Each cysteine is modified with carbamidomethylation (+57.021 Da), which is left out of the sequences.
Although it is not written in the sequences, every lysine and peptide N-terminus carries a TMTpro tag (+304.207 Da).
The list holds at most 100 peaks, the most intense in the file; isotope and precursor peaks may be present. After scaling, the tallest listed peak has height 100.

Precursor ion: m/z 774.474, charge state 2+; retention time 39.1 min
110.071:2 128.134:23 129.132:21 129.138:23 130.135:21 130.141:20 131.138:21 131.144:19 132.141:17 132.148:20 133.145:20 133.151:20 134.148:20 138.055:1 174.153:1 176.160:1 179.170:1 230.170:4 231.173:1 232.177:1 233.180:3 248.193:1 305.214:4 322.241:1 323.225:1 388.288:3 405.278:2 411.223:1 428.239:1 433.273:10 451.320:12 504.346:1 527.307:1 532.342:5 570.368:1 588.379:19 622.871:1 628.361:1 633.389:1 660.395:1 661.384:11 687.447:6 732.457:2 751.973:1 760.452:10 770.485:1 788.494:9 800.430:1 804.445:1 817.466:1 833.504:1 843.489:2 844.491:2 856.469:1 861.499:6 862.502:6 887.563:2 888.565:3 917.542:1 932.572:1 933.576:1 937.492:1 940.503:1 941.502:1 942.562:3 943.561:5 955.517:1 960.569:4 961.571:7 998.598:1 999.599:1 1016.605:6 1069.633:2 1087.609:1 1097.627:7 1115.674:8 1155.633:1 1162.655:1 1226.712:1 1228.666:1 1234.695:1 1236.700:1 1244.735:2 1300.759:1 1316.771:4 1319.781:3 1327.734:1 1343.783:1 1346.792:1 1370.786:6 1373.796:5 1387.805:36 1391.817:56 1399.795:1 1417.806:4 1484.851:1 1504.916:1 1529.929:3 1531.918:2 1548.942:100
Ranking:
- QVEVTVHK (99%)
Modified residues: only the fixed ones | Chemical formula: C57[13C]14H120N14[15N]4O19 | Intensity explained: 59% | Bond coverage: 7 of 7 | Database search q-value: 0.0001 | Precursor neutral mass: 1546.933 Da
Labelled peaks: reporter 129.14 | reporter 128.13 | reporter 130.14 | reporter 129.13 | reporter 131.14 | reporter 130.14 | reporter 133.15 | reporter 132.15 | reporter 134.15 | reporter 133.15 | y2 588.38 | reporter 131.14 | reporter 132.14 | y1 451.32 | b3 661.38 | b4 760.45 | b1 433.27 | y4 788.49 | y7 1115.67 | b7 1097.63 | b5 isotope 862.50 | b5 861.50 | y3 687.45 | y6 1016.61 | b2 532.34 | b6 960.57 | intact tag 305.21 | b6-H2O 942.56 | y5 887.56 | a7 1069.63 | immonium H 110.07 | a1 405.28 | b5-H2O 843.49 | a4 732.46 | a2 504.35 | a3 633.39 | a5 833.50 | a6 932.57 | y2-H2O 570.37 | y6-H2O 998.60 | y4-H2O 770.49

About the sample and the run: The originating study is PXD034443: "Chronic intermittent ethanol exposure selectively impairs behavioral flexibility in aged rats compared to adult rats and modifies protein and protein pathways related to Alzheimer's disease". The sample material stems from Rattus norvegicus. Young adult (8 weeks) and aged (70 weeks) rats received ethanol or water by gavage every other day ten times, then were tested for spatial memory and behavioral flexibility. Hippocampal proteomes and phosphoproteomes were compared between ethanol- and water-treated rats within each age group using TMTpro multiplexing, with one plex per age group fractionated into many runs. Experimental condition: material: hippocampus; time: aged (70 weeks old at start); tmt mix: ethanol gavage and water gavage rats; fraction: 3. Protein cleavage by trypsin. Tandem mass spectra were obtained on Q Exactive HF.